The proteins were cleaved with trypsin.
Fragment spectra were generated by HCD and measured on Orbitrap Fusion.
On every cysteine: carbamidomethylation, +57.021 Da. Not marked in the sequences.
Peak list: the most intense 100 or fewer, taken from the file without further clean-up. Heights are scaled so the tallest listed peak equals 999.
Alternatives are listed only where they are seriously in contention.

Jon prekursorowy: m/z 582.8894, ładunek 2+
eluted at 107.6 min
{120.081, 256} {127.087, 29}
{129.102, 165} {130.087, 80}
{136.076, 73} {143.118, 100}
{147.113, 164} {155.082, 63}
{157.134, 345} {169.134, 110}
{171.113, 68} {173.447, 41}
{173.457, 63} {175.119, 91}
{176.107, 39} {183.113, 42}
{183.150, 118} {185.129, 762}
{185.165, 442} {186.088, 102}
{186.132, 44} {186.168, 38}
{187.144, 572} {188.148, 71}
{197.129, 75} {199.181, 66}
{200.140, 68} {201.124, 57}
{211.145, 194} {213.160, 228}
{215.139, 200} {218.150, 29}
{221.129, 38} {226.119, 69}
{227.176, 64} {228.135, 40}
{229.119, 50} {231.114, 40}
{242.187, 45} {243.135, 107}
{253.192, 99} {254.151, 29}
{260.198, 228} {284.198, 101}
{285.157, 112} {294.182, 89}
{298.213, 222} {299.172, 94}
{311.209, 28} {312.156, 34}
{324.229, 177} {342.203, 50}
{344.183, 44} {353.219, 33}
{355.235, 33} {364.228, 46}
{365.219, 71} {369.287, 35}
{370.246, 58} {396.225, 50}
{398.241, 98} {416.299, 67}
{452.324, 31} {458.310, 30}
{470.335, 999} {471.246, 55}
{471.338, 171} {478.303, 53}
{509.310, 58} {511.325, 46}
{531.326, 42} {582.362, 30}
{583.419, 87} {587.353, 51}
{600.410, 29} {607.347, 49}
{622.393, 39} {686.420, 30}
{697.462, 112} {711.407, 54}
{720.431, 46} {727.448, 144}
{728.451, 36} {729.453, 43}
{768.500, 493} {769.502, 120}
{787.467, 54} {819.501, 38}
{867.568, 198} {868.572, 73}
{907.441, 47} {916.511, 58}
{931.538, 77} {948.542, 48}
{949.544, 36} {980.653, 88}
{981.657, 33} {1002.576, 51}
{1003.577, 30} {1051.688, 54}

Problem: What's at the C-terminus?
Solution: Lysine, symbol K.

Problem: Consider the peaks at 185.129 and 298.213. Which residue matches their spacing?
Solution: The separation is 113.084, consistent with leucine or isoleucine (L/I) at residue mass 113.084.

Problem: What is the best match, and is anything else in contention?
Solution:
  IALVANIPILK | 0.99

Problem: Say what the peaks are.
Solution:
129.102,y1-H2O
130.087,y1-NH3
147.113,y1
157.134,a2
185.129,b2
186.132,b2 13C
242.187,y2-H2O
260.198,y2
284.198,int(ALV)
285.157,int(VAN)
298.213,b3
299.172,int(ANI)
324.229,int(IPI)
355.235,int(ALVA)
396.225,int(ANIP)
398.241,int(LVAN)
452.324,y4-H2O
470.335,y4
471.338,y4 13C
697.462,y6
768.500,y7
769.502,y7 13C
867.568,y8
868.572,y8 13C
980.653,y9
981.657,y9 13C
1051.688,y10
Probably co-isolated: VITPVSFAGFPVDLKR [z=3] - y1 175.119, b2 213.160, y3 416.299, y4 531.326, y6 727.448, y8 931.538, y9 1002.576